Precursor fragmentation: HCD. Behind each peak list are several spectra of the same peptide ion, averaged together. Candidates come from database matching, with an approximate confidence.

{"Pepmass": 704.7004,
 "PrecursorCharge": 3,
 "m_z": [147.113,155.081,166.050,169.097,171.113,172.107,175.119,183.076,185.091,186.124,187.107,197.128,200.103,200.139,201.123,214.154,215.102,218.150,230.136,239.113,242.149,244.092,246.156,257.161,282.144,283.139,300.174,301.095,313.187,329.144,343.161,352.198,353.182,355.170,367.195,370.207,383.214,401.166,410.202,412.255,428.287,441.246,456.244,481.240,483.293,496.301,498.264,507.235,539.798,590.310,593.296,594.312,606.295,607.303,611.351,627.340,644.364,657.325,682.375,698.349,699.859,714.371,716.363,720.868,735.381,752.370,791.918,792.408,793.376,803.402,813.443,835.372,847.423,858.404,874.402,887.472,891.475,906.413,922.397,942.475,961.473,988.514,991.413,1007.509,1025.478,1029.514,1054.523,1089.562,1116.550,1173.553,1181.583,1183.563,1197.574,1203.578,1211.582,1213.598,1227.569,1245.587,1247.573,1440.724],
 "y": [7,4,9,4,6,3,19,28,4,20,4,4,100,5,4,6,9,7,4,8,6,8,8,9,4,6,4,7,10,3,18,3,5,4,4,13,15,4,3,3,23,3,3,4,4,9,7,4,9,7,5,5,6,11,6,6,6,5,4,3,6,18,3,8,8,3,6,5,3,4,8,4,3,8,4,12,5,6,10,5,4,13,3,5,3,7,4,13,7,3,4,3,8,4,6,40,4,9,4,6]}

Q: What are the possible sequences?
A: AQVAQI[+31.9898]AGKPSSEVSMIHAR
Reliability: high

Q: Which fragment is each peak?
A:
b2	200.103
y11	1213.598
b2-NH3	183.076
int. GK	186.124
y1	175.119
b7	714.371
y3	383.214
b4	370.207
y11(2+)	607.303
int. KPS	313.187
y4	496.301
int. AGK	257.161
y2	246.156
y7	813.443
y14(2+)	735.381
y9	1029.514
b5	498.264
y10	1116.550
int. VA	171.113
y5	627.340
b14(2+)	699.859
b4-NH3	353.182
y8	942.475
b3-NH3	282.144
int. PSSE	401.166
int. VS	187.107
int. PS	185.091
int. VS-H2O	169.097
b5-NH3	481.240
b9-H2O(2+)	441.246
b4-H2O	352.198
a2	172.107